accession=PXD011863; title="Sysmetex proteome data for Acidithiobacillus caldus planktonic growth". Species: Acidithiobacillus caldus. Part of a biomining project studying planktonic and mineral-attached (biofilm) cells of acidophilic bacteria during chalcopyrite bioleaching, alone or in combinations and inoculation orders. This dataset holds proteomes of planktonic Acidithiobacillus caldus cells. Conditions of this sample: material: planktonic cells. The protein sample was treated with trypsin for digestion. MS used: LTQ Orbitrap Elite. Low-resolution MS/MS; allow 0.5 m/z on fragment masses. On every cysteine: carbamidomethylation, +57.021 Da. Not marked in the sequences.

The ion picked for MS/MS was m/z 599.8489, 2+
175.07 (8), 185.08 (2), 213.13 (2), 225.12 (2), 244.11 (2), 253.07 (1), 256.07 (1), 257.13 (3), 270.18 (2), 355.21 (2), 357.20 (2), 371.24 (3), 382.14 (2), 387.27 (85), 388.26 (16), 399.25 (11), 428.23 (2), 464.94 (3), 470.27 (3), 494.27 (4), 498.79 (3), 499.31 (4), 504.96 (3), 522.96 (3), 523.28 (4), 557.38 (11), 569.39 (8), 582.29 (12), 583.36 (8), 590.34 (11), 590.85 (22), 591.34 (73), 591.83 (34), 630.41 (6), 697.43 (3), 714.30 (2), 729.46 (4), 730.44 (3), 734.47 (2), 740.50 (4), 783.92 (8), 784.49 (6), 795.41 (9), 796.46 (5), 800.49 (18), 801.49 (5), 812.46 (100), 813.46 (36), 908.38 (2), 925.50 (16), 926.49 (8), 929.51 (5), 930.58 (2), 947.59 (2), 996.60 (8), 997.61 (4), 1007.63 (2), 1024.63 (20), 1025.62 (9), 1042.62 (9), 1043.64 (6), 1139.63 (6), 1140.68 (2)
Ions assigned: 175.07 = y1 | 387.27 = y3 | 630.41 = y6 | 729.46 = y7 | 800.49 = y8 | 929.51 = y9 | 1042.62 = y10 | 270.18 = b2 | 399.25 = b3 | 470.27 = b4 | 569.39 = b5 | 697.43 = b7 | 812.46 = b8 | 925.50 = b9 | 1024.63 = b10 | 257.13 = y2-17 | 795.41 = b8-17 | 1007.63 = b10-17 | 371.24 = a3 | 784.49 = a8 | 996.60 = a10 | 591.34 = prec-18^2 | 591.83 = prec-17^2 | 388.26 = y3 M+1 | 796.46 = b8-17 M+1 | 801.49 = y8 M+1 | 813.46 = b8 M+1 | 926.49 = b9 M+1 | 930.58 = y9 M+1 | 1043.64 = y10 M+1
Shortlist:
1) RLEAVGADIVR, high
Elemental formula: C51H91N17O16
Theoretical neutral mass: 1197.6830 Da
Error: +0.2 ppm
Intensity explained: 78%
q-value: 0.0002
Source protein: 4-hydroxy-3-methylbut-2-en-1-yl diphosphate synthase (flavodoxin) (ispG, A0A1E7YLC6)